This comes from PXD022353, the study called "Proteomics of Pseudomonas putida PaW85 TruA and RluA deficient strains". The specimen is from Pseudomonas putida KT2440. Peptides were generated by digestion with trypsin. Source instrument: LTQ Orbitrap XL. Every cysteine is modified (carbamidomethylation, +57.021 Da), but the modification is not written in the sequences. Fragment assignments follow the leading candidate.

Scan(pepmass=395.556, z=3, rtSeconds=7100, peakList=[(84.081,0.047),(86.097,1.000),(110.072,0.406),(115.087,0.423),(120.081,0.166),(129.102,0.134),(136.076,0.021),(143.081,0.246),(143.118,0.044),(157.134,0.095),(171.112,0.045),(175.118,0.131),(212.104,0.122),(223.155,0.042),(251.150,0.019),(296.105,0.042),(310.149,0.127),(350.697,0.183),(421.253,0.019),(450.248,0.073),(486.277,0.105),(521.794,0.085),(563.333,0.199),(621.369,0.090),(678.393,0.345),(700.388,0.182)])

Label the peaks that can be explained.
{"y1": 175.118, "y3": 450.248, "y4": 563.333, "y5": 700.388, "y5^2": 350.697, "y8^2": 486.277, "y9^2": 521.794, "b2": 143.081, "a2": 115.087, "internal LH-CO": 223.155, "internal LH": 251.150, "immonium L/I": 86.097, "immonium H": 110.072, "immonium F": 120.081}

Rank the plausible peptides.
1. AAASALHLFQR | 0.99

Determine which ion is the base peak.
The peak at m/z 86.097 comes from immonium L/I, that is, the immonium ion of leucine or isoleucine.